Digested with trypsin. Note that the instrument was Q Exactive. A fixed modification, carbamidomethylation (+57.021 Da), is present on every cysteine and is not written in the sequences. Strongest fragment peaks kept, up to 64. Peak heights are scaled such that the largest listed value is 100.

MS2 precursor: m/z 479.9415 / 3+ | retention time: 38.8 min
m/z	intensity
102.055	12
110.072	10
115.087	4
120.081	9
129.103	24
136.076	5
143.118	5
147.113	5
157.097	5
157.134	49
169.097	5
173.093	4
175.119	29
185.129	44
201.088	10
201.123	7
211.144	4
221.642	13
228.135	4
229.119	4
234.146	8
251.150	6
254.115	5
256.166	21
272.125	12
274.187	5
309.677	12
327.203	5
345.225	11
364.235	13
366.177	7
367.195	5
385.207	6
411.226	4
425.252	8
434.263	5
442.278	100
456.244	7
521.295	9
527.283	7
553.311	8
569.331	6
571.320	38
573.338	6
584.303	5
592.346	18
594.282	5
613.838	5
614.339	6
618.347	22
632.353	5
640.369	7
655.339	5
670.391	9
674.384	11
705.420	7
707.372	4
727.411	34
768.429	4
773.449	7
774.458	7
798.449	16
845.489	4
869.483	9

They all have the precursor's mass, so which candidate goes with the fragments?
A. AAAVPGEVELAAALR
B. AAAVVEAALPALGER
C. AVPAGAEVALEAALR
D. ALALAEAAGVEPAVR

Final answer: D, ALALAEAAGVEPAVR.

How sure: confident, 99%
Annotated peaks:
y(1)	175.119
y(2)	274.187
y(3)	345.225
y(4)	442.278
y(4)++	221.642
y(5)	571.320
y(6)	670.391
y(7)	727.411
y(8)	798.449
y(9)	869.483
b(2)	185.129
b(3)	256.166
b(6)	569.331
b(7)	640.369
b(9)	768.429
y(4)-NH3	425.252
y(5)-H2O	553.311
y(13)-H2O++	618.347
a(2)	157.134
internal GV-CO	129.103
internal GV	157.097
internal PA	169.097
internal AE-CO	173.093
internal AE	201.088
internal VE-CO	201.123
internal AGV	228.135
internal VE	229.119
internal AEA-H2O	254.115
internal AEA	272.125
internal ALAE	385.207
immonium E	102.055